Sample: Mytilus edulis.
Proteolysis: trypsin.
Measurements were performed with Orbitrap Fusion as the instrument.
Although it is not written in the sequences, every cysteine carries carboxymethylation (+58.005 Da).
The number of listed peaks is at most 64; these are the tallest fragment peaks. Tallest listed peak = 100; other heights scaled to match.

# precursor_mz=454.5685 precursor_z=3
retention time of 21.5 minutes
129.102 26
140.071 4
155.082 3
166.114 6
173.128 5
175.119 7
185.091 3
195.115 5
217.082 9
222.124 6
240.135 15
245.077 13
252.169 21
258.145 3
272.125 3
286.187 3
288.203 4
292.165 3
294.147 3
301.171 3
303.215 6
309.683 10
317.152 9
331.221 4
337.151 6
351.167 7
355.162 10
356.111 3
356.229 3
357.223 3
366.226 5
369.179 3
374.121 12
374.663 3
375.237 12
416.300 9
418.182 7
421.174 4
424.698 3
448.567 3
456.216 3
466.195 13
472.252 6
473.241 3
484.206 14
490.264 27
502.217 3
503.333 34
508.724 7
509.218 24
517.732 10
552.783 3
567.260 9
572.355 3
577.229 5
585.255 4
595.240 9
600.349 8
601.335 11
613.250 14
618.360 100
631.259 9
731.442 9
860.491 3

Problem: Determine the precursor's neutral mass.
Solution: From (m/z − 1.00728) × 3 we get 1360.684 Da.

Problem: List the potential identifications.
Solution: EKDEEIDSIRK (0.99)

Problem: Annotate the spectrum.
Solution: 129.10 y1-H2O+; 217.08 internal-DE-CO; 240.14 b2-H2O+; 245.08 internal-DE; 252.17 y4++; 258.15 b2+; 286.19 y2-NH3+; 301.17 y5-NH3++; 303.22 y2+; 309.68 y5++; 355.16 b3-H2O+; 356.11 internal-DEE-H2O; 357.22 y6-H2O++; 366.23 y6++; 374.12 internal-DEE; 416.30 y3+; 448.57 precursor-H2O+++; 472.25 internal-DSIR; 484.21 b4-H2O+; 502.22 b4+; 503.33 y4+; 552.78 y9++; 600.35 y5-H2O+; 601.34 y5-NH3+; 613.25 b5-H2O+; 618.36 y5+; 631.26 b5+; 731.44 y6+; 860.49 y7+

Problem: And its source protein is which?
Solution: Paramyosin (MEDL_24660, A0A8S3RM96), residues 504 to 514.